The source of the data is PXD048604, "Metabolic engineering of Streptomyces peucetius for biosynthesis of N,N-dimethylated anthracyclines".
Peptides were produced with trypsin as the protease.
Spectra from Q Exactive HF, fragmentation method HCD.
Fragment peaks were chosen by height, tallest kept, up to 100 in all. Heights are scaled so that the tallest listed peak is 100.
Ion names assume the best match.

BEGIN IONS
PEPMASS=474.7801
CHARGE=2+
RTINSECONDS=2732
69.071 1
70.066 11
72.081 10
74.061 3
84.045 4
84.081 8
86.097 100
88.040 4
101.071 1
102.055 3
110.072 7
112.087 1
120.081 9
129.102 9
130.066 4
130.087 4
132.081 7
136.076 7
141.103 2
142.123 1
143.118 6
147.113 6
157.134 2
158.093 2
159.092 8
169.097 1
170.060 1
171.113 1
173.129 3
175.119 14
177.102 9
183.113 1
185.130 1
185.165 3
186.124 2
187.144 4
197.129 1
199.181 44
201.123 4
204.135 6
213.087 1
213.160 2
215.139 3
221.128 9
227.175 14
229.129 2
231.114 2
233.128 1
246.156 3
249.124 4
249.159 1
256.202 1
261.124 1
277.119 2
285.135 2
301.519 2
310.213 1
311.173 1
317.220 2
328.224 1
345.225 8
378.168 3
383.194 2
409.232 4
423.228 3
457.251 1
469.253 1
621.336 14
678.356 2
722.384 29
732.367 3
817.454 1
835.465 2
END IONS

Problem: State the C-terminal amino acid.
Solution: Arginine (R).

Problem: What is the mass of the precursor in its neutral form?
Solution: In daltons, 947.546, from (m/z − 1.00728) × 2.

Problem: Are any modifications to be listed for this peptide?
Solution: No, none.

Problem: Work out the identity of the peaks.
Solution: y1 175.119, y2 246.156, y3 345.225, y5 621.336, y5²⁺ 311.173, y6 722.384, y7 835.465, b2 227.175, b3 328.224, y1-NH3 158.093, y2-NH3 229.129, y7-H2O 817.454, y7-H2O²⁺ 409.232, b3-H2O 310.213, a2 199.181, internal VA-CO 143.118, internal VA 171.113, internal LT-CO 187.144, internal LT-H2O 197.129, internal LT 215.139, internal TF-CO 221.128, internal TF-H2O 231.114, internal TF 249.124, internal FE 277.119, internal TFE 378.168, Imm-V 72.081, Imm-T 74.061, Imm-E-H2O 84.045, Imm-L/I 86.097, Imm-E 102.055, Imm-R-NH3 112.087, Imm-F 120.081

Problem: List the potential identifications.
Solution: LLTFEVAR
Confidence: 0.99

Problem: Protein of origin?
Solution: Adenosine deaminase (OGH68_26735, A0ABY6ICG8), residues 79 to 86.